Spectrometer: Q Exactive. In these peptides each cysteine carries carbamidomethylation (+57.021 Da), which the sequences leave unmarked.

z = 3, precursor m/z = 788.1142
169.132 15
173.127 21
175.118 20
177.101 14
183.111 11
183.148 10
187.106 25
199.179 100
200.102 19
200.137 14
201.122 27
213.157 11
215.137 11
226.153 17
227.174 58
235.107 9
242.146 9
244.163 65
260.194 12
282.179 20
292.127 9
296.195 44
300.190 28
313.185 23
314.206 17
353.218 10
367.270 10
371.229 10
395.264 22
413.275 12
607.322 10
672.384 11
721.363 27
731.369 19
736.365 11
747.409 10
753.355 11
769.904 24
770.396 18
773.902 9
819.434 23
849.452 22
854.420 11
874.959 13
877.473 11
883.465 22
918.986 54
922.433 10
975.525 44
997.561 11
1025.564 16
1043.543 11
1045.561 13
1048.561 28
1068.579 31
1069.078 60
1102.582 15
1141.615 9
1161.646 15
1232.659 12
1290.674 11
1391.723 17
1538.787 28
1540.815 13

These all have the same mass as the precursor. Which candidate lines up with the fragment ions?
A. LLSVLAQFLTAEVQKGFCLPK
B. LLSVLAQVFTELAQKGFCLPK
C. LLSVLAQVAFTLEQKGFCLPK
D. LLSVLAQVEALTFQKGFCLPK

Candidate B.

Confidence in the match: 99%
Peak assignments:
ion	m/z
internal LS-CO	173.127
internal LS-H2O	183.111
internal SV	187.106
a2	199.179
internal AQ	200.102
internal LS	201.122
internal VL	213.157
y2-H2O	226.153
b2	227.174
y2	244.163
internal LSV-H2O	282.179
b3-H2O	296.195
internal LSV	300.190
internal LAQ	313.185
b3	314.206
internal SVLA	371.229
b4-H2O	395.264
b4	413.275
y6	721.363
y13++	769.904
y13++ isotope	770.396
y14++	819.434
y7	849.452
y15-NH3++	874.959
y15++	883.465
y16++	918.986
y17++	975.525
y9	1048.561
y19++	1068.579
y19++ isotope	1069.078
y10	1161.646
y11	1290.674
y12	1391.723
y13	1538.787